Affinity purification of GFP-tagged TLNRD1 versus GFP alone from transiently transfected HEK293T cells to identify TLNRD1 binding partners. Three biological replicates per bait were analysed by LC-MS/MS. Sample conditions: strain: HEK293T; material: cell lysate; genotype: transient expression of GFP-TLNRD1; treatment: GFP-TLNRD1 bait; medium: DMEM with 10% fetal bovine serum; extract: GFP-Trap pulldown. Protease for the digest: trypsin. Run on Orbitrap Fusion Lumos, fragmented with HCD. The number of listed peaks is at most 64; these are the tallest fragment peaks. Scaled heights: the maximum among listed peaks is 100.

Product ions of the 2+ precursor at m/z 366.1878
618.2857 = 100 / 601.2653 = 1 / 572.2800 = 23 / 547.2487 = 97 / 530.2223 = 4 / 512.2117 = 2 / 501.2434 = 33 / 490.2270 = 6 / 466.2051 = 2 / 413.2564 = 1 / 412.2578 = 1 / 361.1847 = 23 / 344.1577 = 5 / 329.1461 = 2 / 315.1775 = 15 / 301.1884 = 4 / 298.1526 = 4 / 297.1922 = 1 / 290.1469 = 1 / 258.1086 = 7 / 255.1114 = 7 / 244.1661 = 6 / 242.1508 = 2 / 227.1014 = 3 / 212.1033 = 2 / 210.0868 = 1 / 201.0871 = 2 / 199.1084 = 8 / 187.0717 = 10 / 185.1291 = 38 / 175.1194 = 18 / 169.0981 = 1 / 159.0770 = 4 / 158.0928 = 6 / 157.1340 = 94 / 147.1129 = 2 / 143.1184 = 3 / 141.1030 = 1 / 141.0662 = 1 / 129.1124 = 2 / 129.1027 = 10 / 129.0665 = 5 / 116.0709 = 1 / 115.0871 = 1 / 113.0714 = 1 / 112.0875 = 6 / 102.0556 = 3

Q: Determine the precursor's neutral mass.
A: 730.361 Da [(m/z − 1.00728) × 2].

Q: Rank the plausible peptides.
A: IAGEAS[Formyl]R
Confidence: probable, 90%

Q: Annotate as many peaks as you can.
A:
m/z 102.0556: imm(E)
m/z 112.0875: imm(R-NH3)
m/z 129.0665: int AG
m/z 129.1124: imm(R)
m/z 157.1340: a2+
m/z 158.0928: y1-NH3+
m/z 159.0770: int GE-CO
m/z 175.1194: y1+
m/z 185.1291: b2+
m/z 187.0717: int GE
m/z 201.0871: int EA
m/z 242.1508: b3+
m/z 258.1086: int AGE
m/z 290.1469: y2+
m/z 329.1461: int AGEA
m/z 344.1577: y3-NH3+
m/z 361.1847: y3+
m/z 490.2270: y4+
m/z 530.2223: y5-NH3+
m/z 547.2487: y5+
m/z 601.2653: y6-NH3+
m/z 618.2857: y6+

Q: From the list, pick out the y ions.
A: y1, y2, y3, y4, y5 and y6.

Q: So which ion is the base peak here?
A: The m/z 618.2857 peak is y6+, meaning the last 6 residues (AGEASR), charge 1+.

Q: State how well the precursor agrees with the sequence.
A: Error in ppm: +0.1 (calculated m/z 366.1878).